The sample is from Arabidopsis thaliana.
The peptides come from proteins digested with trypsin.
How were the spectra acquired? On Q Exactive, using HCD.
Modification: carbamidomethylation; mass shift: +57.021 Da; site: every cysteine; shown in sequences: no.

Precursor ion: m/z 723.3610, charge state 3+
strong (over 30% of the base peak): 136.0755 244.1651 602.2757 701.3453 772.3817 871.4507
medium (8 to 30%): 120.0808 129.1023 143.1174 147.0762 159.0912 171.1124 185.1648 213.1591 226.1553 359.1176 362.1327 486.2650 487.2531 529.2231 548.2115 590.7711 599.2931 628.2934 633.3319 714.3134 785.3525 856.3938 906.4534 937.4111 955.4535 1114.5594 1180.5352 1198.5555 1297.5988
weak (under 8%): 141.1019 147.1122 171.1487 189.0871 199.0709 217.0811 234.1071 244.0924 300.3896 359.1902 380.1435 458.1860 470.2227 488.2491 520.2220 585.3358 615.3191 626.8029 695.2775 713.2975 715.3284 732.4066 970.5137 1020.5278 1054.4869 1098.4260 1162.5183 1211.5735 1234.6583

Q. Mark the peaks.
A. y1 +K = 147.1122, y2 +P = 244.1651, y3 +D = 359.1902, y4 +Q = 487.2531, y5 +D = 602.2757, y6 +V = 701.3453, y7 +A = 772.3817, y8 +V = 871.4507, y9 +V = 970.5137, y11 +GS = 1114.5594, b2 +ES = 217.0811, b3 +Y = 380.1435, b5 +WF = 713.2975, b8 +KNV = 1054.4869, b10 +GS = 1198.5555, b11 +V = 1297.5988, y1-H2O = 129.1023, y2-H2O = 226.1553, y4-NH3 = 470.2227, b2-H2O = 199.0709, b3-H2O = 362.1327, b4-H2O = 548.2115, b5-H2O = 695.2775, b7-H2O = 937.4111, b10-H2O = 1180.5352, b10-H2O(2+) = 590.7711, a2 = 189.0871, int VA-CO = 143.1174, int VA = 171.1124, int DQ = 244.0924, int DQD = 359.1176, int VDQD = 458.1860, imm(F) = 120.0808, imm(Y) = 136.0755, imm(W) = 159.0912

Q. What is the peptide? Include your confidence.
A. ESYWFKNVGSVVAVDQDPK 0.99

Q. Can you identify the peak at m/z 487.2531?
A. Ion y4 is the peak at m/z 487.2531: the last 4 residues (QDPK), charge 1+.